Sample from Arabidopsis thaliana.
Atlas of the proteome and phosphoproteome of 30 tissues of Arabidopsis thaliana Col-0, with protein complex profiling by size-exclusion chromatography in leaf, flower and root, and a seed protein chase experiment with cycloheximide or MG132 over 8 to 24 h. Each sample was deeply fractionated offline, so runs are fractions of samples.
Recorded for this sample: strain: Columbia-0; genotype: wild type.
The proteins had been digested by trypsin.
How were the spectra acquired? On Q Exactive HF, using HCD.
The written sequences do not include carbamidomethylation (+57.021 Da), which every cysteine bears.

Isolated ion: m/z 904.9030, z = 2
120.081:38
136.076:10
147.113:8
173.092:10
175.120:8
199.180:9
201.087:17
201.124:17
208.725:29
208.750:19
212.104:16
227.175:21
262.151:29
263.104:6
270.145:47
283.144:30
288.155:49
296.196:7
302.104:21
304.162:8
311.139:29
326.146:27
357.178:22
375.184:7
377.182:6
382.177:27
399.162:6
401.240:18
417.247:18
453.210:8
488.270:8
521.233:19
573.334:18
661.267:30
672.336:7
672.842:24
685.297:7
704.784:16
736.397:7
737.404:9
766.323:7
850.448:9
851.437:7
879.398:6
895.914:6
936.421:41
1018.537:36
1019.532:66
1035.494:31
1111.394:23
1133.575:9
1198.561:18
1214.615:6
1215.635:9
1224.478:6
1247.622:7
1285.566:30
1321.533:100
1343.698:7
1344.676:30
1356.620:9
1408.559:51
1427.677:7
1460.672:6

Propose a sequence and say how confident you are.
1. SSILSPLCEDADSGDSR (99%)

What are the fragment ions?
y12 1321.533, y13 1408.559, b3 288.155, b3-H2O 270.145, y12^2+ 661.267, y2 262.151, y10 1111.394, y5 521.233, b4 401.240, y13^2+ 704.784, y1 175.120, b5 488.270, y3 377.182, y11 1224.478